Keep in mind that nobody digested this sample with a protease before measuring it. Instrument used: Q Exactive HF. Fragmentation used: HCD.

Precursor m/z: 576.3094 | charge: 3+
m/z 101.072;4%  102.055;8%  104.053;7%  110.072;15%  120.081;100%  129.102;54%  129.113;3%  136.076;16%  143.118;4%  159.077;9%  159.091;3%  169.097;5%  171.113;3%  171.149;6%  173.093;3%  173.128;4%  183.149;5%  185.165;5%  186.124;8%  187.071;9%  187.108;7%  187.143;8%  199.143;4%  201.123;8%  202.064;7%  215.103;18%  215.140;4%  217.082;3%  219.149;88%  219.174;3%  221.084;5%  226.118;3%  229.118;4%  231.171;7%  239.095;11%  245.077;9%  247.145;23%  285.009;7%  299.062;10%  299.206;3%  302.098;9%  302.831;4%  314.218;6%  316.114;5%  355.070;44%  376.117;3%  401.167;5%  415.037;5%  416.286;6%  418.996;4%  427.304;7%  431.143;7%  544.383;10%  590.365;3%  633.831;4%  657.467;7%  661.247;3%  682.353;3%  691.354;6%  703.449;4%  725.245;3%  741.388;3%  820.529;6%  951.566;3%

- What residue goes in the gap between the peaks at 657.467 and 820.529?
  The spacing of 163.062 matches tyrosine (Y), whose residue mass is 163.063.

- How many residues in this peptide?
  15 residues.

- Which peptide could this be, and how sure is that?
  FVVDADEMYLKGKLV 99%

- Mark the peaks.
  102.055: immonium E, 104.053: immonium M, 120.081: immonium F, 136.076: immonium Y, 159.077: int DA-CO, 171.149: int VV-CO, 186.124: int KG, 187.071: int DA, 187.108: int VD-CO, 199.143: int VV, 215.103: int VD, 217.082: int DE-CO, 219.149: a2+, 231.171: y2+, 245.077: int DE, 247.145: b2+, 299.206: int LKG, 302.098: int DAD, 314.218: int KGK, 316.114: int ADE, 376.117: int DEM, 401.167: int VDAD, 416.286: y4+, 427.304: int LKGK, 431.143: int DADE, 544.383: y5+, 657.467: y6+, 682.353: y12-H2O++, 691.354: y12++, 820.529: y7+, 951.566: y8+

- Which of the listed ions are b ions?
  b2.

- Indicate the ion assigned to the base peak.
  m/z 120.081 corresponds to immonium F, i.e. the immonium ion of phenylalanine.

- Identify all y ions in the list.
  y2, y4, y5, y6, y7, y8 and y12.

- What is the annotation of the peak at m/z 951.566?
  What appears at m/z 951.566 is y8+, namely the last 8 residues (MYLKGKLV), charge 1+.